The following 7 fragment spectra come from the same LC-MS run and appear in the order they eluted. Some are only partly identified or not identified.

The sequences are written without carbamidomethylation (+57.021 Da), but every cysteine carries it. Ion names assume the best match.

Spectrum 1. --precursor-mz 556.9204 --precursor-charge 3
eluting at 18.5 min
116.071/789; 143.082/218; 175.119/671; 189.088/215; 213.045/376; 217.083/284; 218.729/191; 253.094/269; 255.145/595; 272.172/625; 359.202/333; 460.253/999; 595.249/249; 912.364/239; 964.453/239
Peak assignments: y4 = 460.253, y1 = 175.119, y2 = 272.172, y2-NH3 = 255.145, y3 = 359.202, internal DT = 217.083, internal DH = 253.094, b5 = 595.249, b8 = 912.364, internal TS = 189.088
Possible sequences:
#1 LNDHDTTDEAPTSPR [fairly confident, 90%]
Modifications: none
Formula: C67H105N21O29
Calculated mass: 1667.7387 Da
Matched intensity: 71%
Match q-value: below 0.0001

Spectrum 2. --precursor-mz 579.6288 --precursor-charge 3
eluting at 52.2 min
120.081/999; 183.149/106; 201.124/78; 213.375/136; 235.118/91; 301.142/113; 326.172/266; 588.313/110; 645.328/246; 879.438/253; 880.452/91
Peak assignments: F immonium = 120.081, internal PLD = 326.172, y9 = 879.438, y7 = 645.328, y6 = 588.313, internal PH = 235.118, internal LS = 201.124
Possible sequences:
#1 FGQPLDLSPHGPATSGR [tentative, 60%]

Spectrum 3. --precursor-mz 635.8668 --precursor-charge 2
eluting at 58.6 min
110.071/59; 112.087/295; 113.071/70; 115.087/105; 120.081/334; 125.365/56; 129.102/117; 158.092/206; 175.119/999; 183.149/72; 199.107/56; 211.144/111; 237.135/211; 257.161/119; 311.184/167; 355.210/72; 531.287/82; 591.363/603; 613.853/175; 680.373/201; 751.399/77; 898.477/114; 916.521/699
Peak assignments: y1 = 175.119, y8 = 916.521, y5 = 591.363, F immonium = 120.081, R-NH3 immonium = 112.087, y1-NH3 = 158.092, b6 = 680.373, y2-NH3 = 257.161, b8 = 898.477, internal PL = 211.144, b7 = 751.399, b3 = 355.210, internal PL-CO = 183.149, b2 = 199.107
Possible sequences:
#1 TPRPLDAFVVR [confident, 99%]
Modifications: none
Formula: C58H95N17O15
Calculated mass: 1269.7194 Da
Matched intensity: 79%
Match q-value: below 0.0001

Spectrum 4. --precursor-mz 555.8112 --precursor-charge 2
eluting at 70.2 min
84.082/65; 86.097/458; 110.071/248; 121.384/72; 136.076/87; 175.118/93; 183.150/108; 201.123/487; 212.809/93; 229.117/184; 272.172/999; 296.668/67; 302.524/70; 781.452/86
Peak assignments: y2 = 272.172, a2 = 201.123, L/I immonium = 86.097, b2 = 229.117, y1 = 175.118, y7 = 781.452
Possible sequences:
#1 DITPLLADPR [fairly confident, 90%]
Modifications: none
Formula: C49H83N13O16
Calculated mass: 1109.6081 Da
Matched intensity: 74%
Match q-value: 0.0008

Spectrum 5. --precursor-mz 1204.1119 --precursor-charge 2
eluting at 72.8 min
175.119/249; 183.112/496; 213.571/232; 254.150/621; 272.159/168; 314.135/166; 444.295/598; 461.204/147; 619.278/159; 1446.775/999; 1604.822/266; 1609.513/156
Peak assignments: y13 = 1446.775, b3-H2O = 254.150, y4 = 444.295, b2-H2O = 183.112, y15 = 1604.822, y1 = 175.119, b3 = 272.159, internal PSE = 314.135, internal PSEF = 461.204
Possible sequences:
#1 VTAAPSEFSAPGKETVEFDAVVR [tentative, 60%]

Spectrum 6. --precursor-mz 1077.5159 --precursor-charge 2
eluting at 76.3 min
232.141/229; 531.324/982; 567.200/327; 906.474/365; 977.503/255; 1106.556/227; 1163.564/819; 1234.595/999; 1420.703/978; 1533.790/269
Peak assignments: y12 = 1234.595, y5 = 531.324, y14 = 1420.703, y11 = 1163.564, y8 = 906.474, y15 = 1533.790, y9 = 977.503, y2 = 232.141, y10 = 1106.556
Possible sequences:
#1 SDDTTTISVAGEAPYDVTVGR [fairly confident, 90%]
Modifications: none
Formula: C90H144N24O37
Calculated mass: 2153.0124 Da
Matched intensity: 94%
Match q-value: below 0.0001

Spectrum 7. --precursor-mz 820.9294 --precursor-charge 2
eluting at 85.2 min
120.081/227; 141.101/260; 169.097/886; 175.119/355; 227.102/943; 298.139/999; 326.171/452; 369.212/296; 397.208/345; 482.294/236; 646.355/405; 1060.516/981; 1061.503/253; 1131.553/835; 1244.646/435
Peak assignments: b3 = 298.139, y10 = 1060.516, internal PE = 227.102, b2 = 169.097, y11 = 1131.553, internal PEV = 326.171, y12 = 1244.646, y6 = 646.355, y1 = 175.119, b4 = 397.208, a4 = 369.212, a2 = 141.101
Possible sequences:
#1 APEVLAGIEDASALER [fairly confident, 90%]
Modifications: none
Formula: C70H117N19O26
Calculated mass: 1639.8417 Da
Matched intensity: 91%
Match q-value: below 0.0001

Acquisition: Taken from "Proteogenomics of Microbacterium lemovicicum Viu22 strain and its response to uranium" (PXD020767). The sample is from Microbacterium sp. LEw-1055. Shotgun proteomics of the bacterium Microbacterium lemovicicum Viu22 exposed to 10 µM uranyl nitrate versus an untreated control, sampled at 30 min, 4 h and 24 h. Proteins were identified against a database derived from the strain's complete genome. Proteins separated by SDS-PAGE, bands sliced and digested with trypsin; peptides analysed by nanoLC-MS/MS on a Q Exactive HF with a 180-min gradient. Recorded for this sample: strain: Viu22. The digest was prepared with trypsin. Spectra from Q Exactive HF.